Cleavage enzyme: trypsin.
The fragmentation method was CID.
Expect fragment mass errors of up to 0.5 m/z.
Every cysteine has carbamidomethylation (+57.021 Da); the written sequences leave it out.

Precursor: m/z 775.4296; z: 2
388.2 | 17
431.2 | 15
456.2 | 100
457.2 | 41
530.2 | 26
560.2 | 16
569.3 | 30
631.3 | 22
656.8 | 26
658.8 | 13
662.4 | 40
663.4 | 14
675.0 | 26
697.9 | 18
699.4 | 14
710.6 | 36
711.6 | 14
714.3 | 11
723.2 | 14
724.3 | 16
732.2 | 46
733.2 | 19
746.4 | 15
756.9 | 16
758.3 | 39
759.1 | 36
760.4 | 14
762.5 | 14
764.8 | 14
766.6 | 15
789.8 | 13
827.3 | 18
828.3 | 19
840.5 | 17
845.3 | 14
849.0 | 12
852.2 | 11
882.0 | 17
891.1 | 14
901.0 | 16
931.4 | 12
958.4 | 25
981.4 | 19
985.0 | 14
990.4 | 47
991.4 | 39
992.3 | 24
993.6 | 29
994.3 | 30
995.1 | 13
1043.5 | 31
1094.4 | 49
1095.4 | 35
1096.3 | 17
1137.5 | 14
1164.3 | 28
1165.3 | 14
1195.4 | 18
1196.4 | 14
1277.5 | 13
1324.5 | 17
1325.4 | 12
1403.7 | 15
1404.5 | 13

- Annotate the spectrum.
  456.2: y4, 569.3: y5 +L, 827.3: y7 +EE, 990.4: y8 +Y, 1137.5: y9 +F, 662.4: y11(2+) +EG, 560.2: b5, 723.2: b6 +Y, 852.2: b7 +E, 981.4: b8 +E, 1094.4: b9 +L, 1403.7: b12 +PLV, 766.6: precursor-H2O(2+), 457.2: y4 13C, 1095.4: b9 13C

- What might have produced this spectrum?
  LLEGFYEELPLVK 0.99

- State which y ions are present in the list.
  y4, y5, y7, y8, y9 and y11.

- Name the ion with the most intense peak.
  The signal at m/z 456.2 is annotated y4: the last 4 residues (PLVK), charge 1+.

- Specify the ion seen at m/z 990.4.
  Peak at m/z 990.4, assigned y8: the last 8 residues (YEELPLVK), charge 1+.

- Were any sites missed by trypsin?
  No, none.